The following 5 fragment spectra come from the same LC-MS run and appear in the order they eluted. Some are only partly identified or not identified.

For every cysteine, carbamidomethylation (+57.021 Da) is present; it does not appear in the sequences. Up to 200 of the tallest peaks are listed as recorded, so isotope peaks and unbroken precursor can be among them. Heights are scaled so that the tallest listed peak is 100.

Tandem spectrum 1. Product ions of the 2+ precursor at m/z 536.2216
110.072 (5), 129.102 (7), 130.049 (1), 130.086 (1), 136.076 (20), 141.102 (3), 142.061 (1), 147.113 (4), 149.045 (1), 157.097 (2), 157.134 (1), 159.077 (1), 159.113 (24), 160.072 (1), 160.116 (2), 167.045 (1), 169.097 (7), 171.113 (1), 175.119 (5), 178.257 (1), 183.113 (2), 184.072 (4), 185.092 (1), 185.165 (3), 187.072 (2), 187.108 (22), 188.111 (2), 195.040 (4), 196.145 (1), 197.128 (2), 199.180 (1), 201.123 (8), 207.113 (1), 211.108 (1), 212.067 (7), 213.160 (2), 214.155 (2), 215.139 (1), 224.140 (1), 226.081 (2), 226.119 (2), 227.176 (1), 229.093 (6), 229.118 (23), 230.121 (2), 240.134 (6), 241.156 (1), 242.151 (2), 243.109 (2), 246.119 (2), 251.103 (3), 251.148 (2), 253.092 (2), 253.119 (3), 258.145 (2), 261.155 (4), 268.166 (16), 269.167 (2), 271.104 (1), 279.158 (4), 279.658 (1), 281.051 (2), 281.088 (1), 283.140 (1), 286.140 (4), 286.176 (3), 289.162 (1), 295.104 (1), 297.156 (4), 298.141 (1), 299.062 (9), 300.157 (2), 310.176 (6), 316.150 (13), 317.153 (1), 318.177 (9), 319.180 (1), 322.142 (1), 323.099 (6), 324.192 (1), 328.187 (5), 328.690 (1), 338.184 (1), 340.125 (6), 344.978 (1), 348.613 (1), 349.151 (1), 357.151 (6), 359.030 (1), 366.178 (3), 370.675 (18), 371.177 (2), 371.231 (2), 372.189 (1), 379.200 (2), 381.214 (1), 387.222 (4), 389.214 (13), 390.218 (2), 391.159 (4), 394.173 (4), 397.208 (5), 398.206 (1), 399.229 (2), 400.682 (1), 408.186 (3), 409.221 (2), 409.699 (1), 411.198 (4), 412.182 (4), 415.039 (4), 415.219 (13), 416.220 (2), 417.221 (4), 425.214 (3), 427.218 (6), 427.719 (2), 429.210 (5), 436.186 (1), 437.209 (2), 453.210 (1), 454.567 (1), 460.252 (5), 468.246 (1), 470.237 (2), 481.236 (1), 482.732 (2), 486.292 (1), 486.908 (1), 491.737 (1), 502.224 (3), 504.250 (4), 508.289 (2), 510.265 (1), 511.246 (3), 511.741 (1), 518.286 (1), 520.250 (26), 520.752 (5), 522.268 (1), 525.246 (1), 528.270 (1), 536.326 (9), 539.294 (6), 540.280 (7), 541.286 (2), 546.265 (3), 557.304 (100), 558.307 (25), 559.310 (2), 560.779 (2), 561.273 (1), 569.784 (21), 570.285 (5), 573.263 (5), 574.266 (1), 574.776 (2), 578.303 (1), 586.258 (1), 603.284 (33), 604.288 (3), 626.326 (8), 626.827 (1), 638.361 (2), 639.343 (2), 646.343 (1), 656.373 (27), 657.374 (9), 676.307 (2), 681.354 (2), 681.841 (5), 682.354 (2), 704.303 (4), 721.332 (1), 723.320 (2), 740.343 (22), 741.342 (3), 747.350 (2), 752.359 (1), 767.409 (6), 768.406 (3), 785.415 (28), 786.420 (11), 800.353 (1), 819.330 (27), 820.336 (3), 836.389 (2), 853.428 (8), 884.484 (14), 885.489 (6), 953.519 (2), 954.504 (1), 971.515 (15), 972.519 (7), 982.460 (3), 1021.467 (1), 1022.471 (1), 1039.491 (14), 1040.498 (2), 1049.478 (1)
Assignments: none made
Peptide call: unassigned
Precursor neutral mass: 1070.429 Da
Part of the spectrum fits: VSVEVPAAGNK, charge 2, m/z 535.80; its peaks: y1 147.113, b2 187.108, y2 261.155, b3 286.176, y3 318.177, y4 389.214, b4 415.219, y5 460.252, y6 557.304, y7 656.373, y8 785.415, y9 884.484, y10 971.515

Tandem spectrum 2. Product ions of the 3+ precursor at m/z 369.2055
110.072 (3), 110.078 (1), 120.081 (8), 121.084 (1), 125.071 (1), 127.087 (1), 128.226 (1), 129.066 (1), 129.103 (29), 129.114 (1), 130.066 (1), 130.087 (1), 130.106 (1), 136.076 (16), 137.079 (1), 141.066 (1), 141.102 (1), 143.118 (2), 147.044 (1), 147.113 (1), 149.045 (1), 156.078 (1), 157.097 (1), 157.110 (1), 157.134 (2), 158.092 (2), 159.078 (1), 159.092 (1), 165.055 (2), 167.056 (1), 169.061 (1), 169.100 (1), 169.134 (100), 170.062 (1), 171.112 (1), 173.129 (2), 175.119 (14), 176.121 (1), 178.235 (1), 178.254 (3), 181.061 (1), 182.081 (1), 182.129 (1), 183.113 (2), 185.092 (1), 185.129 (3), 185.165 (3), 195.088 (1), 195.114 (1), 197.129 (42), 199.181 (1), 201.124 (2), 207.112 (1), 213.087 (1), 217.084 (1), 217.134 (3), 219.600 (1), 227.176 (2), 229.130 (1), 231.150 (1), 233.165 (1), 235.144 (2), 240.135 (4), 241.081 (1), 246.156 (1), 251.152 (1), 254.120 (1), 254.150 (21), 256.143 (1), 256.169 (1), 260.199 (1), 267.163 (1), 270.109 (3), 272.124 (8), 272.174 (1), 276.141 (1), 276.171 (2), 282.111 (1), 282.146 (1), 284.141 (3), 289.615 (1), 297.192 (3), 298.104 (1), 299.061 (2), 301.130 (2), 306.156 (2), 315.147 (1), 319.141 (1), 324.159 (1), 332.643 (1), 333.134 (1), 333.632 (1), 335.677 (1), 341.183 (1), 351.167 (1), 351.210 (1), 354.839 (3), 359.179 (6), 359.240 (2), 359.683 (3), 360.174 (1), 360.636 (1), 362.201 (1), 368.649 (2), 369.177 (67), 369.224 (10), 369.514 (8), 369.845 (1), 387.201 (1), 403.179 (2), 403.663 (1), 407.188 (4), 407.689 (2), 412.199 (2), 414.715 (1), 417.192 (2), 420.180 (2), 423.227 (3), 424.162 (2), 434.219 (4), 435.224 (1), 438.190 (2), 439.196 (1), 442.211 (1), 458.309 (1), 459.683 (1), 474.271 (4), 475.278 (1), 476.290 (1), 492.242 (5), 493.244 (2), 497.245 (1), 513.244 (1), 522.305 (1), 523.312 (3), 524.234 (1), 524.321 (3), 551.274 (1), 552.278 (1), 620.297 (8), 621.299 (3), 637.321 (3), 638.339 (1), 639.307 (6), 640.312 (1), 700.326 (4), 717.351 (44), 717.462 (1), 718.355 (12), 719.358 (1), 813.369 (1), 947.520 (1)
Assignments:
y1 175.119
y2 306.156
y3 434.219
y4 620.297
y5 717.351
y5(2+) 359.179
y6(2+) 423.227
y1-18 157.110
y1-17 158.092
y3-17 417.192
y5-17 700.326
y6-17(2+) 414.715
b4-17(2+) 235.144
a2 233.165
int. PWQ 412.199
F immonium 120.081
R immonium 129.114
W immonium 159.092
F immonium M+1 121.084
y1 M+1 176.121
y5(2+) M+1 359.683
y3 M+1 435.224
y4 M+1 621.299
y5 M+1 718.355
y5 M+2 719.358
Peptide call: LFKPWQMR [0.98]
Source protein: Peptidase M41 (Moth_0323, Q2RLN2)
Position in protein: 95-102
Organism: Moorella thermoacetica
Precursor neutral mass: 1104.595 Da

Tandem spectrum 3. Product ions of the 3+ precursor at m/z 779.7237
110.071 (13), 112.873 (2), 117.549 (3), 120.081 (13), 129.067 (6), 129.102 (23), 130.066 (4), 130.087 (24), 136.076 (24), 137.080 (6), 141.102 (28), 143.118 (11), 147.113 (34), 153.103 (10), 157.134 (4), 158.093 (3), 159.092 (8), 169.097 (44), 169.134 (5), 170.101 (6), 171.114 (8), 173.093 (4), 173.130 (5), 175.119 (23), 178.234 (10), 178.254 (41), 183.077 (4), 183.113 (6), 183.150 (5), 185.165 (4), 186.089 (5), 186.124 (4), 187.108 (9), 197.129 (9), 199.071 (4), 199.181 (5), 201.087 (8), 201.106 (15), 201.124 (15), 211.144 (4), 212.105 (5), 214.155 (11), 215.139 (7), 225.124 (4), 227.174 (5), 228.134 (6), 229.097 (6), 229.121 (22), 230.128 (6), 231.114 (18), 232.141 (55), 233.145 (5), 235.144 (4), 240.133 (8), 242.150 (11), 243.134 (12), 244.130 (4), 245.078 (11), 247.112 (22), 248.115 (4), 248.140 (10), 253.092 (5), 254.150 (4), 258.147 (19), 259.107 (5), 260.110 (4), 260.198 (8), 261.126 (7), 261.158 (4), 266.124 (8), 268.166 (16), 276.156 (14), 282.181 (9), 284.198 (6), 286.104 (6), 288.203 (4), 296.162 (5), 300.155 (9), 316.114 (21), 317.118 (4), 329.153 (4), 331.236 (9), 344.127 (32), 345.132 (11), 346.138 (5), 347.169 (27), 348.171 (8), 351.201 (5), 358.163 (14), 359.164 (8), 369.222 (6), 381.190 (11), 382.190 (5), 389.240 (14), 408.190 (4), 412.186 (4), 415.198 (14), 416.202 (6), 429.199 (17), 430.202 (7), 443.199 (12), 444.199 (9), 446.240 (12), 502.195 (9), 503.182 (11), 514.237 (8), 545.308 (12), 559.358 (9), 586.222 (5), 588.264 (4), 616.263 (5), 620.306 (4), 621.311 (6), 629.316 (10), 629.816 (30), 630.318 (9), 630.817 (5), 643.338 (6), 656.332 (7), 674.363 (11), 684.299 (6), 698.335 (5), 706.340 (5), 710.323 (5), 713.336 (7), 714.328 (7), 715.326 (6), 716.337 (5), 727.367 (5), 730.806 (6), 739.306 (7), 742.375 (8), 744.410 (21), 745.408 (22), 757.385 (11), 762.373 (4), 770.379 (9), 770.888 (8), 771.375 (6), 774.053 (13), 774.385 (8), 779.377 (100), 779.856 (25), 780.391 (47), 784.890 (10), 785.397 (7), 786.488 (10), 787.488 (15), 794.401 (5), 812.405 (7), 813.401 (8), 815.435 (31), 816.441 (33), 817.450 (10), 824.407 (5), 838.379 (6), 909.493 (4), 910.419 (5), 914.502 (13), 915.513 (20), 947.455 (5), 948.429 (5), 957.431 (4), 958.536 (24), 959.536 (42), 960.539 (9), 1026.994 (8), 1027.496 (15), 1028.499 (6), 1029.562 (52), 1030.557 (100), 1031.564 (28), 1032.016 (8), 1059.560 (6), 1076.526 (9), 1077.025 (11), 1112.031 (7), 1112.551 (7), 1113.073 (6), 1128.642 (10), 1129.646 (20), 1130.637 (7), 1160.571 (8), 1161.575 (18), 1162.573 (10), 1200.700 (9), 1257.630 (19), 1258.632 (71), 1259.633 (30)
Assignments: none made
Peptide call: none found
Precursor neutral mass: 2336.149 Da

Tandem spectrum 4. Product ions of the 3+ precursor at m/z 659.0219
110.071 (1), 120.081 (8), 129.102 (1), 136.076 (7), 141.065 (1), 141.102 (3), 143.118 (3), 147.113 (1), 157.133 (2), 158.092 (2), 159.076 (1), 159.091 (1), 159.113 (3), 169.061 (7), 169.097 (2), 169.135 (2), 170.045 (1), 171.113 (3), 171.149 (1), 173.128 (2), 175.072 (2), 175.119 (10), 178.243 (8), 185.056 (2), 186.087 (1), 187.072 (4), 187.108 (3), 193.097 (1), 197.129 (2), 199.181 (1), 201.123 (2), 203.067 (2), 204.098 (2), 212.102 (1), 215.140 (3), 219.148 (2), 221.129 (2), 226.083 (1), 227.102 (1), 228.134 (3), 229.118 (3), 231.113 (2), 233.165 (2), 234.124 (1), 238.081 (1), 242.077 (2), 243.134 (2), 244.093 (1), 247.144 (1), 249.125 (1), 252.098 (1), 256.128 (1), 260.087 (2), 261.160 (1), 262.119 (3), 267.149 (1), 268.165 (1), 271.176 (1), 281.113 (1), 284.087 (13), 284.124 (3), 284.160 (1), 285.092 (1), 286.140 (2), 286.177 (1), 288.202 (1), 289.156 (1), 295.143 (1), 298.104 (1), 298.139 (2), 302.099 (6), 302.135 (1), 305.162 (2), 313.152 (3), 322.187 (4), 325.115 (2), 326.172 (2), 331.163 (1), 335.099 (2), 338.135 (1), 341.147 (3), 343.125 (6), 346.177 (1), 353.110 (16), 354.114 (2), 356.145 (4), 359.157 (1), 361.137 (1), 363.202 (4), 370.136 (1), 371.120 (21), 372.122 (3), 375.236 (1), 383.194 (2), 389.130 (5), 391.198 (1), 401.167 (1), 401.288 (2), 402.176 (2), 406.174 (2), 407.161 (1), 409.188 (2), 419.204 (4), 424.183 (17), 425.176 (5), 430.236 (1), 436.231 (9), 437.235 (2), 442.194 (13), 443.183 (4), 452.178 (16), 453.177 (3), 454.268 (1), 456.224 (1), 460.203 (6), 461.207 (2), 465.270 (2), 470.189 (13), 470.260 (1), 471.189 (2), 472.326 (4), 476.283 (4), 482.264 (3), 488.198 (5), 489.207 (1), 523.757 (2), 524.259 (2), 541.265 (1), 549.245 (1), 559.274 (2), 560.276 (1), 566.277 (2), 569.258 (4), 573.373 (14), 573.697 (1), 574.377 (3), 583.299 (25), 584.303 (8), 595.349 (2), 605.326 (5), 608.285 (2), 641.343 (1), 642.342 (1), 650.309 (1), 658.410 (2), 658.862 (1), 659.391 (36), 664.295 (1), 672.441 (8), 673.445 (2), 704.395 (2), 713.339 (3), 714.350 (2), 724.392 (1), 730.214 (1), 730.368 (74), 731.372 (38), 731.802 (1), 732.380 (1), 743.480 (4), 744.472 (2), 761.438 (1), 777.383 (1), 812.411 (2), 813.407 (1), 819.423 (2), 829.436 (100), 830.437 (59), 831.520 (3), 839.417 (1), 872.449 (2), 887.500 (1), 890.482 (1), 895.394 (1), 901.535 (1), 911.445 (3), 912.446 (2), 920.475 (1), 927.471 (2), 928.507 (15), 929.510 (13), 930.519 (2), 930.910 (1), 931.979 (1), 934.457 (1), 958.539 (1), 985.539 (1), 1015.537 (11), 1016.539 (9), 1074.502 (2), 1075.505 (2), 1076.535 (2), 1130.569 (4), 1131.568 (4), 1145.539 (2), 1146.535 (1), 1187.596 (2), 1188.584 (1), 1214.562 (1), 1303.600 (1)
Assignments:
y1 175.119
y2 288.202
y3 401.288
y4 472.326
y5 573.373
y6 672.441
y7 743.480
y16(2+) 829.436
b2 171.113
b9 911.445
b9(2+) 456.224
b10 1074.502
b11 1145.539
b13 1303.600
y1-17 158.092
y2-17 271.176
b12-18 1214.562
a2 143.118
int. AGD 244.093
int. TAI-18 268.165
int. TAI 286.177
H immonium 110.071
F immonium 120.081
Y immonium 136.076
y5 M+1 574.377
y6 M+1 673.445
b9 M+1 912.446
b10 M+1 1075.505
b11 M+1 1146.535
Peptide call: LGFNVHAGDYASAVTAIIR [0.98]
Precursor neutral mass: 1974.044 Da
Another precursor seems to contribute: EGDSVVFFNFR, charge 2, m/z 658.82; its peaks: b2 187.072, b3 302.099, y2 322.187, b4 389.130, y3 436.231, b5 488.198, y4 583.299, y5 730.368, y7 928.507, y8 1015.537, y9 1130.569

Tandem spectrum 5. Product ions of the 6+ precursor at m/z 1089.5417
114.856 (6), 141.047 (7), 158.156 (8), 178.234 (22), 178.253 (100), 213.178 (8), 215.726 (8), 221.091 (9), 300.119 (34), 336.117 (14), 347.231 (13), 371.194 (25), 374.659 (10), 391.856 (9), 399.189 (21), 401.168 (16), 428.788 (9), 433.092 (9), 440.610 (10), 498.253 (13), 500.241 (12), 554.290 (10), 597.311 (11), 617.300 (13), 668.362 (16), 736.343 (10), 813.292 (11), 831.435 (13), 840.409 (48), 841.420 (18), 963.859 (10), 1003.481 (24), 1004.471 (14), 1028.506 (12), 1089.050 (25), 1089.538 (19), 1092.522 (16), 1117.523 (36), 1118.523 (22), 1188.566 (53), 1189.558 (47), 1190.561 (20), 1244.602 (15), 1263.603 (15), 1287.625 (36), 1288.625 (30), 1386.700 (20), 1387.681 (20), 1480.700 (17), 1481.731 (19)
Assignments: none made
Peptide call: not identified
Precursor neutral mass: 6531.207 Da

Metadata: Biological source: Moorella thermoacetica ATCC 39073. Experimental condition: strain: ATCC 39073. Proteolysis was carried out with trypsin. MS2 spectra: HCD, acquired on Orbitrap Fusion Lumos.